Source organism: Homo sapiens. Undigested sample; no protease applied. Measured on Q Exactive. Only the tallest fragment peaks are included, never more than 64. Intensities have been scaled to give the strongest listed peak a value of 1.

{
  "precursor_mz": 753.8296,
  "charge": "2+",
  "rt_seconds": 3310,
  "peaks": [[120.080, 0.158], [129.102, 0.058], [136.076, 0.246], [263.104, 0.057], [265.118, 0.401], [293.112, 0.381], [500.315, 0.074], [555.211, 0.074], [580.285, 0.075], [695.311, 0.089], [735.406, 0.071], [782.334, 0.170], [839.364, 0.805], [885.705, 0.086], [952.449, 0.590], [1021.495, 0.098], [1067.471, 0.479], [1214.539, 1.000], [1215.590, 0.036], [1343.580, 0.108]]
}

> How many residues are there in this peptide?
Number of residues: 13.

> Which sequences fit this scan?
YEFDLGSDRNGSF
Estimated confidence: 99%
Competing matches: none found

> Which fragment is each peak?
580.285 = y5; 695.311 = y6; 782.334 = y7; 839.364 = y8; 952.449 = y9; 1067.471 = y10; 1214.539 = y11; 1343.580 = y12; 293.112 = b2; 555.211 = b4; 265.118 = a2; 263.104 = FD internal; 120.080 = F immonium; 136.076 = Y immonium

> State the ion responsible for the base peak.
The peak at m/z 1214.539 is assigned to y11, which represents the last 11 residues (FDLGSDRNGSF), charge 1+.

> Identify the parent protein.
A-kinase anchor protein 8 (AKAP8, O43823), residues 154 to 166.

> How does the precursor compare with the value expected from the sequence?
We calculate m/z 753.8284, so the error is +1.6 ppm.